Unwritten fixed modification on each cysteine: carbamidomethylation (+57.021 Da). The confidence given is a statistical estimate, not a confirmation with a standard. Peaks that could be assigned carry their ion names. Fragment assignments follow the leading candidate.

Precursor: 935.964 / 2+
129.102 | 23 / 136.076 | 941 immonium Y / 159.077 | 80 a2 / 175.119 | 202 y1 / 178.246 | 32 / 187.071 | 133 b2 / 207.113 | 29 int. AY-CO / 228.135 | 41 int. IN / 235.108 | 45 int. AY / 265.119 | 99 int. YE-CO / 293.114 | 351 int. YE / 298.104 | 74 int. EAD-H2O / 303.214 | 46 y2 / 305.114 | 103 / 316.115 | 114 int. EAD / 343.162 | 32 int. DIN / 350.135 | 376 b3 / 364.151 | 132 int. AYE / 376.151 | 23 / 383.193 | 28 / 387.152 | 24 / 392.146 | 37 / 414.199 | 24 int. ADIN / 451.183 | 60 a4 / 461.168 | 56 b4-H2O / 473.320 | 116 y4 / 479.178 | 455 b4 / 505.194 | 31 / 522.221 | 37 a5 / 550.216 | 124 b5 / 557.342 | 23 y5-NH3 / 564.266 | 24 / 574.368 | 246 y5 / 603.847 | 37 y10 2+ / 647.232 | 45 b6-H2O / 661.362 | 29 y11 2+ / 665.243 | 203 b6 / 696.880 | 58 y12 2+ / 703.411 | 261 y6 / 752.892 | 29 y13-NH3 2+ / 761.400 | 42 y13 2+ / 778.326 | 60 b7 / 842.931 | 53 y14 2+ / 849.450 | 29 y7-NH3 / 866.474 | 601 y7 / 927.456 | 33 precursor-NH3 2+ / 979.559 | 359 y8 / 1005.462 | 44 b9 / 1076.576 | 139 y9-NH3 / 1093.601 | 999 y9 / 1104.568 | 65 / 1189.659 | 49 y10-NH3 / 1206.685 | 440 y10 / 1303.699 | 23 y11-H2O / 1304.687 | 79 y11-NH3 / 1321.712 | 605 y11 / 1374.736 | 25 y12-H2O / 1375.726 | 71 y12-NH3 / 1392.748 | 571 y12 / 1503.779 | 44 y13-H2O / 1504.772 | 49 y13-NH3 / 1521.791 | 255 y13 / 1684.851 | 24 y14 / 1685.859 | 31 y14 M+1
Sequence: DAYEADINLYETGLKR
Assignment confidence: very high, 99%
Modified residues: none | Formula: C82H127N21O29 | Monoisotopic mass: 1869.9109 Da | Intensity explained: 96% | Measured neutral mass: 1869.913 Da | Specificity: one end was not made by the enzyme | Stretches of unproven order: D1-A2, G13-L14

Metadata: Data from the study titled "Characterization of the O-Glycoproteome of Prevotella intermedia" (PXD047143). Source organism: Prevotella intermedia ATCC 25611 = DSM 20706. The digestion used trypsin. MS used: Orbitrap Fusion Lumos.